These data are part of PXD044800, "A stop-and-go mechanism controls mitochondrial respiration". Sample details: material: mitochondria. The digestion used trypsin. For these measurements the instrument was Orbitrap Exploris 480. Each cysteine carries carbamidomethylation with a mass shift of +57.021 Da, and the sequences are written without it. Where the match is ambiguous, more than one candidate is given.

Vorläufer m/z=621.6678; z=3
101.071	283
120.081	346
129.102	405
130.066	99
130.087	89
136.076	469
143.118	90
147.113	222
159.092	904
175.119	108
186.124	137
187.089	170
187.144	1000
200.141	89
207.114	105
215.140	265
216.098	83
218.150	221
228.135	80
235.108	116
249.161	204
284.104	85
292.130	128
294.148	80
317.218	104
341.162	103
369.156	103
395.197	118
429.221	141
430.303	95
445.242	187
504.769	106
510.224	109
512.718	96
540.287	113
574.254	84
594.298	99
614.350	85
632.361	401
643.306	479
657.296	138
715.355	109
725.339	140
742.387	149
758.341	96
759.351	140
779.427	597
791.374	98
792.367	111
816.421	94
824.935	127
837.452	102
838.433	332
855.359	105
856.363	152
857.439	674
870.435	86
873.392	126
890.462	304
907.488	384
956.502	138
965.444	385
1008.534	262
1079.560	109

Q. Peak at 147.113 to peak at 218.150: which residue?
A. Subtraction gives 71.037, which matches the residue mass of alanine (A) (71.037).

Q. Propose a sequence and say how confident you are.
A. TLGKVDQDVQFSDLVAK (99%)

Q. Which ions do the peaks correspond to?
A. 147.113 -> y1, 218.150 -> y2, 317.218 -> y3, 430.303 -> y4, 632.361 -> y6, 779.427 -> y7, 907.488 -> y8, 824.935 -> y15(2+), 215.140 -> b2, 614.350 -> b6, 857.439 -> b8, 429.221 -> b8(2+), 956.502 -> b9, 129.102 -> y1-H2O, 130.087 -> y1-NH3, 200.141 -> y2-H2O, 890.462 -> y8-NH3, 445.242 -> y8-H2O(2+), 816.421 -> y15-NH3(2+), 187.144 -> a2, 186.124 -> internal GK, 207.114 -> internal FS-CO, 228.135 -> internal VQ, 235.108 -> internal FS, 101.071 -> Imm-Q, 120.081 -> Imm-F

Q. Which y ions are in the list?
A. y1, y2, y3, y4, y6, y7, y8 and y15.

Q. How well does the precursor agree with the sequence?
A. Calculation gives m/z 621.6668, hence an error of +1.6 ppm.